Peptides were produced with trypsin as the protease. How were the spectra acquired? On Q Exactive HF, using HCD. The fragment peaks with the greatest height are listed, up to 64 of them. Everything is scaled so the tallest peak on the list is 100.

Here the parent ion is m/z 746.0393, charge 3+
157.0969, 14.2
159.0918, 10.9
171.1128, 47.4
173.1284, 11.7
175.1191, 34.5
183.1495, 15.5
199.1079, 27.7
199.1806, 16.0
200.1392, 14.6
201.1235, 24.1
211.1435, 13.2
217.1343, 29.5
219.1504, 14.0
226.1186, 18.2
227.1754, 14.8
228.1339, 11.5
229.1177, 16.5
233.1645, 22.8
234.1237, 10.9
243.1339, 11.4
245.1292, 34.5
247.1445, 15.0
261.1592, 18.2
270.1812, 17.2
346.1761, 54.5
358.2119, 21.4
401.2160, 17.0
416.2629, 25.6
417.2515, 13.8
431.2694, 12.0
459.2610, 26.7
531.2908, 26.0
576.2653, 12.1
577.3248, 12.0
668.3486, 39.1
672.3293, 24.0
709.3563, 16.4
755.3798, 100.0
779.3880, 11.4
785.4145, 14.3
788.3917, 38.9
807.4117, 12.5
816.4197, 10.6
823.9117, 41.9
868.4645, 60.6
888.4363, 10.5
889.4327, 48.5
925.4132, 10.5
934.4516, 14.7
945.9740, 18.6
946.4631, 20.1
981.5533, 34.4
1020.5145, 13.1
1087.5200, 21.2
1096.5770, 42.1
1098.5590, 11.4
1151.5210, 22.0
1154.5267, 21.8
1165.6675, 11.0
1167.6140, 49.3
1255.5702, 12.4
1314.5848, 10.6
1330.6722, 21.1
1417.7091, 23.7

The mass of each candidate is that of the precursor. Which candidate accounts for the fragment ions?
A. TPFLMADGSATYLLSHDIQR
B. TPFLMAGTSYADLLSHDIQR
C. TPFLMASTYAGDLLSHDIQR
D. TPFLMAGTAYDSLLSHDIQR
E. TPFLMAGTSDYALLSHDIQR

Answer: B, TPFLMAGTSYADLLSHDIQR.

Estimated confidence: 0.99
Explained peaks: 175.1191 y1, 416.2629 y3, 531.2908 y4, 668.3486 y5, 755.3798 y6, 868.4645 y7, 981.5533 y8, 1096.5770 y9, 1167.6140 y10, 1330.6722 y11, 1417.7091 y12, 709.3563 y12^2, 788.3917 y14^2, 823.9117 y15^2, 889.4327 y16^2, 945.9740 y17^2, 199.1079 b2, 346.1761 b3, 459.2610 b4, 1255.5702 b12, 779.3880 y14-H2O^2, 888.4363 b9-H2O, 171.1128 a2, 431.2694 a4, 173.1284 int. LS-CO, 199.1806 int. LL-CO, 201.1235 int. LS, 217.1343 int. PF-CO, 227.1754 int. LL, 229.1177 int. DL, 233.1645 int. FL-CO, 245.1292 int. PF, 261.1592 int. FL, 358.2119 int. PFL